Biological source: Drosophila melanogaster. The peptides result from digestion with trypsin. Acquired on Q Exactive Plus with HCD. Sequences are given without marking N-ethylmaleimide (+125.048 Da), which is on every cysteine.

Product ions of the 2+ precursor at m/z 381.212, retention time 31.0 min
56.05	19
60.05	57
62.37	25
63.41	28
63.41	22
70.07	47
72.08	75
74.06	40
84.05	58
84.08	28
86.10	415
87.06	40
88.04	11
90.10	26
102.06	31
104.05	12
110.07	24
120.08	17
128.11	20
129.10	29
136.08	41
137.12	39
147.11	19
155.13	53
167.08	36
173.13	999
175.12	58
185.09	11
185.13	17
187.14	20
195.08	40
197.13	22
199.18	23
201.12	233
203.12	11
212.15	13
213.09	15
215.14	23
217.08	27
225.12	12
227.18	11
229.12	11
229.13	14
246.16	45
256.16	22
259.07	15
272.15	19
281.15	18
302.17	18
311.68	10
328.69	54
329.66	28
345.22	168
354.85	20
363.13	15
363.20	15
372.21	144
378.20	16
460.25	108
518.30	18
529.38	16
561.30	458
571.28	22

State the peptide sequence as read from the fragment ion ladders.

For precursor m/z 381.212 and charge 2+: neutral mass 760.409 Da.

y ladder as read from the C-terminus, with water plus a proton (19.018) as the base:
y1 175.12: +156.10 = R
y2 246.16: +71.04 = A
y3 345.22: +99.06 = V
y4 460.25: +115.03 = D
y5 561.30: +101.05 = T
How far from the last y ion to MH+? 200.12 = a gap (could be L/I + S, or T + V, in either order)

b ions: N-terminus first, starting mass one proton (1.007):
b2 201.12: +200.11 = a gap (could be L/I + S, or T + V, in either order)
b3 302.17: +101.05 = T

The steps fix [200.11 Da]TDVAR, where a mass stands for residues that they leave open.

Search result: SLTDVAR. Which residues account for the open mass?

- SL: calculated 200.116, observed 200.11
Total: 760.408 Da calculated, 760.409 Da from the precursor.

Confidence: 90%
Labelled peaks:
mz,ion
60.05,a1
72.08,V immonium
74.06,T immonium
86.10,L/I immonium
88.04,D immonium
173.13,a2
175.12,y1
187.14,LT-28 internal
197.13,LT-18 internal
201.12,b2
215.14,LT internal
217.08,TD internal
229.13,y2-17
246.16,y2
272.15,y5-18^2
281.15,y5^2
302.17,b3
328.69,y6-18^2
345.22,y3
372.21,parent-18^2
460.25,y4
561.30,y5